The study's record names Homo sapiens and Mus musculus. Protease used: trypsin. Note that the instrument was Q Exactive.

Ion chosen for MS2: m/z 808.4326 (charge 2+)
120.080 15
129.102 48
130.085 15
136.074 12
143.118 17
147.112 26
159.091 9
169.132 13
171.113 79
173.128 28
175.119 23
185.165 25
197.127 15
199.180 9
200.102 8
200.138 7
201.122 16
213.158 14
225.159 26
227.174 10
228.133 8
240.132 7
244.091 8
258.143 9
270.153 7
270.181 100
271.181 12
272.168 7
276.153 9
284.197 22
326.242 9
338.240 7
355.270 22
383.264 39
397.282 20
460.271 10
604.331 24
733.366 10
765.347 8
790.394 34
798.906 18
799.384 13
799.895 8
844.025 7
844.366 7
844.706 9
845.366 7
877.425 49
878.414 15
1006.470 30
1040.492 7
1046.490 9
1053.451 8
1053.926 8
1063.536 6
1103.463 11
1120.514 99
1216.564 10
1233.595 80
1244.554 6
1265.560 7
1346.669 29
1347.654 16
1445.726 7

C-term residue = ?
Lysine, i.e. K.

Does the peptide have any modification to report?
None.

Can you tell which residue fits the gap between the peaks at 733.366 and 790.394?
That is a gap of 57.028, so it matches glycine (G) (residue mass 57.021).

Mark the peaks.
b3 270.181, y11 1120.514, y12 1233.595, b2 171.113, y9 877.425, y1-18 129.102, b4 383.264, y8 790.394, y10 1006.470, y13 1346.669, y1 147.112, int VI-28 185.165, y6 604.331, int AVI 284.197, a4 355.270, int AVIL 397.282, a2 143.118, y1-17 130.085, int VI 213.158, y12-17 1216.564, y4 460.271, int IL 227.174, y7 733.366, int IL-28 199.180, y2-18 258.143, int VIL 326.242, y2 276.153, int NE 244.091, int LN 228.133, int LN-28 200.138, y14 1445.726

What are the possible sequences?
VAVILNESGEGSALEK, 99%

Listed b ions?
b2, b3 and b4.